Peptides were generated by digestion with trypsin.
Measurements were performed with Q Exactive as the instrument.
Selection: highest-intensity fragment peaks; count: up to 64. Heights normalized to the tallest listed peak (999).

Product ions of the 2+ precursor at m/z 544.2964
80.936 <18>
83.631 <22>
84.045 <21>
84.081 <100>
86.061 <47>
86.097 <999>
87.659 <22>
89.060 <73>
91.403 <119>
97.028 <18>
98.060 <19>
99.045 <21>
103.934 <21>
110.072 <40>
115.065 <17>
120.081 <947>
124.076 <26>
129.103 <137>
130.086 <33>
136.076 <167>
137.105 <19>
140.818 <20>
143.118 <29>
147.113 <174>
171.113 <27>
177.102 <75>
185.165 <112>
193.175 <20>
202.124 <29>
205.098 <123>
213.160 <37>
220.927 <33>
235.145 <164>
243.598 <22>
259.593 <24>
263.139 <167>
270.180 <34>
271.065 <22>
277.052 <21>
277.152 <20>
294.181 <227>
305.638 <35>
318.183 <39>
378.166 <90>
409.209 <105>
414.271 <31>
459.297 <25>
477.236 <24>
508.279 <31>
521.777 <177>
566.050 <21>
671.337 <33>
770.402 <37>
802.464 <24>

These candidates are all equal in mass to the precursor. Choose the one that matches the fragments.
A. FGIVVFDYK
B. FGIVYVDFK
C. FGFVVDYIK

It is B, FGIVYVDFK. Matches among the b and y ions: 5 for A, 8 for B and 2 for C.

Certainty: near certain, 99%
Assigned peaks: imm(L/I) = 86.097, imm(F) = 120.081, y2 = 294.181, y1 = 147.113, imm(Y) = 136.076, int(VY) = 263.139, int(VY-CO) = 235.145, y1-H2O = 129.103, b2 = 205.098, int(IV-CO) = 185.165, y3 = 409.209, imm(K-NH3) = 84.081, int(YVD) = 378.166, a2 = 177.102, b3 = 318.183, y6 = 770.402, int(IV) = 213.160, int(GIV) = 270.180, y1-NH3 = 130.086, y5 = 671.337, y4 = 508.279, int(GI-CO) = 143.118, int(GI) = 171.113, int(VYVD) = 477.236, y2-NH3 = 277.152